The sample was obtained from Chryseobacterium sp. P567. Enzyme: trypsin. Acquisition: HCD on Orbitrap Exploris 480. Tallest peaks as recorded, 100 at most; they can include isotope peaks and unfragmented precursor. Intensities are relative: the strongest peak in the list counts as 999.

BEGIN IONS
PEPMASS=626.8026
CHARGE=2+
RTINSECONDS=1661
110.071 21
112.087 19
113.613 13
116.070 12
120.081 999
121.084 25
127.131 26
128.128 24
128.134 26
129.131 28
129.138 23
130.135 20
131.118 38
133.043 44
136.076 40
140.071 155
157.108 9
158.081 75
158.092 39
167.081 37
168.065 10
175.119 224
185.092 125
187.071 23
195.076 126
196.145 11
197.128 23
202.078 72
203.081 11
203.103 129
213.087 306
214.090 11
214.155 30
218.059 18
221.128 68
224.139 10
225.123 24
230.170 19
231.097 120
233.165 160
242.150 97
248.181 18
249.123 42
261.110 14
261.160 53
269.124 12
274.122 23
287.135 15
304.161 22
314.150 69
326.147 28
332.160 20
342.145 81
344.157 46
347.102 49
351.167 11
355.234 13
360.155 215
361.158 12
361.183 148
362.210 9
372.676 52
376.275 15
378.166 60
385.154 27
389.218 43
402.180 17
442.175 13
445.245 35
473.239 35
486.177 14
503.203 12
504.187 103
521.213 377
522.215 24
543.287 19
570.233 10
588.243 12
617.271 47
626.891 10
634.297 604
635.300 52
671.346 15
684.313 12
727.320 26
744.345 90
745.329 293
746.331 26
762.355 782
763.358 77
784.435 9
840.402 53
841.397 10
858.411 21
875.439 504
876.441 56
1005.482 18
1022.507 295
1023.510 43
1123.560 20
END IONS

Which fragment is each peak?
175.119 y1, 304.161 y2, 361.183 y3, 521.213 y4, 634.297 y5, 762.355 y6, 875.439 y7, 1022.507 y8, 1123.560 y9, 231.097 b2, 378.166 b3, 157.108 y1-H2O, 158.092 y1-NH3, 287.135 y2-NH3, 344.157 y3-NH3, 503.203 y4-H2O, 504.187 y4-NH3, 617.271 y5-NH3, 744.345 y6-H2O, 745.329 y6-NH3, 372.676 y6-H2O++, 858.411 y7-NH3, 1005.482 y8-NH3, 213.087 b2-H2O, 360.155 b3-H2O, 473.239 b4-H2O, 203.103 a2, 187.071 internal-GE, 214.155 internal-LQ-CO, 218.059 internal-C(cam)G, 221.128 internal-TF-CO, 233.165 internal-FL-CO, 242.150 internal-LQ, 249.123 internal-TF, 261.160 internal-FL, 274.122 internal-LC(cam), 347.102 internal-C(cam)GE, 355.234 internal-LQL, 362.210 internal-TFL, 389.218 internal-FLQ, 402.180 internal-QLC(cam), 112.087 R-NH3 immonium, 120.081 F immonium, 133.043 C(cam) immonium, 127.131 reporter, 128.128 reporter, 128.134 reporter, 129.131 reporter, 129.138 reporter, 130.135 reporter, 121.084 F immonium M+1, 214.090 b2-H2O M+1, 361.158 b3-H2O M+1, 522.215 y4 M+1, 635.300 y5 M+1, 746.331 y6-NH3 M+1, 763.358 y6 M+1, 876.441 y7 M+1, 1023.510 y8 M+1

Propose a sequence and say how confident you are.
{"ETFLQLC(cam)GER": "99%"}

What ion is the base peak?
The peak at m/z 120.081 is the ion F immonium, which here means the immonium ion of phenylalanine.

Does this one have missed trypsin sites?
It has none.

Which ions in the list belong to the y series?
y1, y2, y3, y4, y5, y6, y7, y8 and y9.